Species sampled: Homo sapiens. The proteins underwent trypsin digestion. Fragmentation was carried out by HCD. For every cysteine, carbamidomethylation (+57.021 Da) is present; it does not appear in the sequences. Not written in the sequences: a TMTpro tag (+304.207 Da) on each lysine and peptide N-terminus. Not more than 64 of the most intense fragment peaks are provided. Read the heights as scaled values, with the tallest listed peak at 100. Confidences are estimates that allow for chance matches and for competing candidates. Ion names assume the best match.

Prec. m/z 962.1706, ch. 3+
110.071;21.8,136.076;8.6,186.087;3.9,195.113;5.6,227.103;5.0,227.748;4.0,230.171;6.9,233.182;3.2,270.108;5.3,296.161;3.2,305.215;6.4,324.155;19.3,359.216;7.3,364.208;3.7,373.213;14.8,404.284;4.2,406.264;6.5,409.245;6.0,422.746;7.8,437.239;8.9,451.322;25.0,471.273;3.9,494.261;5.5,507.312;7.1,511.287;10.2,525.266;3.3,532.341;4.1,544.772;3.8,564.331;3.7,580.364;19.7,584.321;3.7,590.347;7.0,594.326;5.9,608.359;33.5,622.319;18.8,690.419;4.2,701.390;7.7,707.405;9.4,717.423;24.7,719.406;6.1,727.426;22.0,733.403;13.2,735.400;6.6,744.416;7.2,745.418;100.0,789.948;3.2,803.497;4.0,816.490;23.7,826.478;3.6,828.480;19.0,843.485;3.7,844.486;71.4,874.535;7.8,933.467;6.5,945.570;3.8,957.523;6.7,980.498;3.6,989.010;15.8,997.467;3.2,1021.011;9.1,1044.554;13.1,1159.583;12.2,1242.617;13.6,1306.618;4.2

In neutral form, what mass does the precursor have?
Neutral mass = 3 × (m/z − 1.00728) = 2883.490 Da.

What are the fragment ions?
451.322 → y1 +K
580.364 → y2 +E
727.426 → y3 +F
828.480 → y4 +T
957.523 → y5 +E
1044.554 → y6 +S
1159.583 → y7 +D
1306.618 → y8 +M(ox)
1021.011 → y15 2+
406.264 → b1 +T
507.312 → b2 +T
608.359 → b3 +T
745.418 → b4 +H
373.213 → b4 2+
844.486 → b5 +V
422.746 → b5 2+
471.273 → b6 2+ +P
584.321 → b8 2+ +PE
733.403 → b11 2+ +LGQ
789.948 → b12 2+ +I
1242.617 → y8-CH4SO
989.010 → y15-CH4SO 2+
590.347 → b3-H2O
364.208 → b4-H2O 2+
826.478 → b5-H2O
717.423 → a4
816.490 → a5
186.087 → internal GQ
195.113 → internal PP
227.103 → internal PE
324.155 → internal PPE
437.239 → internal PPEL
494.261 → internal PPELG
525.266 → internal PELGQ
622.319 → internal PPELGQ
110.071 → imm(H)
305.215 → tag ion

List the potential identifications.
TTTHVPPELGQIM(ox)DSETFEK 99%

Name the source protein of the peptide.
CAAX prenyl protease 1 homolog (ZMPSTE24, O75844), residues 47 to 66.

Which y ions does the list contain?
y1, y2, y3, y4, y5, y6, y7, y8 and y15.

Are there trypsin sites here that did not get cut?
Zero missed sites.

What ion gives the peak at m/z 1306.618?
m/z: 1306.618 | Ion: y8 | Description: the last 8 residues (MDSETFEK), charge 1+